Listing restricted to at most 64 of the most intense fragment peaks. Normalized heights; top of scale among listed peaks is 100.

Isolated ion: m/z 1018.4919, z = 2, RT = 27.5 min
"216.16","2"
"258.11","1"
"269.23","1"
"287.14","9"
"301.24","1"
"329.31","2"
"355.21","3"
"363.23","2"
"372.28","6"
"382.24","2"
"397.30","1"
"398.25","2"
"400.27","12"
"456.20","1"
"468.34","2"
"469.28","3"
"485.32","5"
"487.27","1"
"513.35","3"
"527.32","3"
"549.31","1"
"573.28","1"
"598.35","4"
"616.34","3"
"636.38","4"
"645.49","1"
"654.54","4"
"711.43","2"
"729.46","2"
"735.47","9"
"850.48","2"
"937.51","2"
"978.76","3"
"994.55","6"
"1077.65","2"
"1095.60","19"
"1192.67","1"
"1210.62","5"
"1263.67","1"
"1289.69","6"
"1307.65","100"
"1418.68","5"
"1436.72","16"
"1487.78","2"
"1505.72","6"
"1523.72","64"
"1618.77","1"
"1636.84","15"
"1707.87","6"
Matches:
1) ISGAAISEPDTGSDVSSVSTR	99%
Molecular formula: C82H138N24O36 | Precursor mass error: -0.6 ppm | Share of listed intensity explained: 87% | Cleavages seen: 14 of 20 | Order not fixed by the main ion series: I1-A4, S17-V18, S19-R21
Ions assigned: 363.23 -> y3, 549.31 -> y5, 636.38 -> y6, 735.47 -> y7, 850.48 -> y8, 937.51 -> y9, 994.55 -> y10, 1095.60 -> y11, 1210.62 -> y12, 1307.65 -> y13, 654.54 -> y13 2+, 1436.72 -> y14, 1523.72 -> y15, 1636.84 -> y16, 1707.87 -> y17, 329.31 -> b4, 400.27 -> b5, 513.35 -> b6, 729.46 -> b8, 1487.78 -> b16, 1289.69 -> y13-H2O, 1418.68 -> y14-H2O, 1505.72 -> y15-H2O, 1618.77 -> y16-H2O, 382.24 -> b5-H2O, 711.43 -> b8-H2O, 372.28 -> a5, 485.32 -> a6

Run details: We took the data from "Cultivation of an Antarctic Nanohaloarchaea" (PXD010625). Sample details: run type: fraction series; organism: Candidatus Nanohaloarchaeum antarcticus with Halorubrum lacusprofundi (enrichment co-culture); material: cells (whole cell protein extract); extract: SDS-PAGE gel slice, in-gel trypsin digest; fraction: gel slice below 52 kDa. For digestion, trypsin was used. Source instrument: Orbitrap Fusion Lumos. Expect fragment mass errors of up to 0.5 m/z.